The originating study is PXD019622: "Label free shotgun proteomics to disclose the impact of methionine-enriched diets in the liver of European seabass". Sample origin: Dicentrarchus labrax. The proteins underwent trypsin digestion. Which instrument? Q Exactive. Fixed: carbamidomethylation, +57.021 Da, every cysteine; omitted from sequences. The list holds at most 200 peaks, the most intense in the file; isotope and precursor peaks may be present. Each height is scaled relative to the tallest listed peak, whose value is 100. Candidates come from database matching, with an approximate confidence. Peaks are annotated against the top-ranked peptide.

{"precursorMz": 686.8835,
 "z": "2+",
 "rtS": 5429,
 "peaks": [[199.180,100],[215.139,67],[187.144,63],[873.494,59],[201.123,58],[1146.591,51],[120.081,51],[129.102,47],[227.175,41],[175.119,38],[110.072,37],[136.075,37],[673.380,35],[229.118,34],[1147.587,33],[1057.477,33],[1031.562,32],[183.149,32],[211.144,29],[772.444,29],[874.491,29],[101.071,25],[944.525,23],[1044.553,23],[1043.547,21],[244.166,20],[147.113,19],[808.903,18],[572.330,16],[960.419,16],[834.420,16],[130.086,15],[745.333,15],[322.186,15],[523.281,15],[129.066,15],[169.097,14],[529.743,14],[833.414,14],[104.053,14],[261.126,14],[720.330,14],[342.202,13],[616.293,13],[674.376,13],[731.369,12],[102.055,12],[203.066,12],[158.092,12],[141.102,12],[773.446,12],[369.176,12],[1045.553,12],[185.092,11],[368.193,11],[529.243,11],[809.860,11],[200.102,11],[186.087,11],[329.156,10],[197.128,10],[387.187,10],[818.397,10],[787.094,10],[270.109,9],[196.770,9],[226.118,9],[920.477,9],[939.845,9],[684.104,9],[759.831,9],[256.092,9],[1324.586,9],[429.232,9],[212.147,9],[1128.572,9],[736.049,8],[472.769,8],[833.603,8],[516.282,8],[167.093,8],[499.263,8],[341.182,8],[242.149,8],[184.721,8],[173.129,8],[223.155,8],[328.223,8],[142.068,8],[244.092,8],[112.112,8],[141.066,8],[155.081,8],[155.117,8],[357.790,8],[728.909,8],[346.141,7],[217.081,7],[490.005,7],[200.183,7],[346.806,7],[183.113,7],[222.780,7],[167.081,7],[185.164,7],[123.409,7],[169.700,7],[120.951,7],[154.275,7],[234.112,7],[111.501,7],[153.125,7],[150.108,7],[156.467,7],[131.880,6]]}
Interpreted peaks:
110.072 → imm(H)
120.081 → imm(F)
158.092 → y1-NH3
175.119 → y1
199.180 → a2
200.183 → a2 13C
227.175 → b2
322.186 → y2
342.202 → b3
387.187 → LDSA internal
429.232 → b4
472.769 → y8++
499.263 → THLF internal
516.282 → y9++
572.330 → y4
673.380 → y5
772.444 → y6
773.446 → y6 13C
873.494 → y7
874.491 → y7 13C
920.477 → b9-H2O
944.525 → y8
1031.562 → y9
1128.572 → y10-H2O
1146.591 → y10
1147.587 → y10 13C
First choice: LLDSATVTHLFR, probability 0.99
Chemical formula: C62H101N17O18; Calculated monoisotopic mass: 1371.7510 Da; Backbone bonds with an ion: 9 of 11; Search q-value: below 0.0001; Organism: Dicentrarchus labrax; Order not fixed by the main ion series: H9-L10